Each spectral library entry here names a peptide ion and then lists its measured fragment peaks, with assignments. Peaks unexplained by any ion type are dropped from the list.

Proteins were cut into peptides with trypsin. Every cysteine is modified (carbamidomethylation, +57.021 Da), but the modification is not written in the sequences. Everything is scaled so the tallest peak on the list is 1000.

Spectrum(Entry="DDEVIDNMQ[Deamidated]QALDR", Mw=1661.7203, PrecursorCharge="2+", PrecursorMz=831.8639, msms=[(290.1405,106,"y2"),(300.1535,68,"internal ALD"),(332.1055,106,"a3"),(342.0916,85,"b3-H2O"),(344.1428,91,"internal DEV"),(360.0992,1000,"b3"),(403.2220,175,"y3"),(441.1591,94,"b4-H2O"),(442.2223,98,"internal VIDN"),(459.1677,872,"b4"),(474.2652,102,"y4"),(554.2454,86,"b5-H2O"),(572.2488,574,"b5"),(602.3161,376,"y5"),(731.3577,460,"y6"),(774.3369,143,"y13++"),(801.3212,209,"b7"),(862.4009,246,"y7"),(1091.4797,401,"y9"),(1187.5525,78,"y10-NH3"),(1204.5675,139,"y10")])
Estimated confidence: almost certain

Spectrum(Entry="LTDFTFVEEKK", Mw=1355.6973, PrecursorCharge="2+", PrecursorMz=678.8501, msms=[(330.1595,55,"b3"),(477.2295,49,"b4"),(514.2709,59,"y8++"),(533.3005,114,"y4"),(613.8019,122,"y10-NH3++"),(622.3148,161,"y10++"),(670.3524,47,"parent-NH3++"),(707.3342,55,"b6-H2O"),(779.4266,91,"y6"),(824.4056,60,"b7"),(880.4792,253,"y7"),(1027.5536,74,"y8"),(1028.5603,92,"y8 isotope"),(1142.5815,57,"y9"),(1356.6968,1000,"parent")])
Estimated confidence: almost certain

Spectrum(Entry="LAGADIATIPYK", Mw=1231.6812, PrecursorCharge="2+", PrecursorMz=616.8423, msms=[(374.2058,231,"internal IPY"),(401.2029,143,"internal DIAT"),(407.2257,1000,"y3"),(410.1980,293,"b5-H2O"),(560.2949,242,"y11++"),(621.3499,439,"y5"),(692.3918,989,"y6"),(695.3661,114,"b8-H2O"),(713.3752,286,"b8"),(805.4695,260,"y7"),(920.5012,421,"y8"),(991.5463,132,"y9"),(1048.5703,311,"y10"),(1119.5988,289,"y11")])
Estimated confidence: almost certain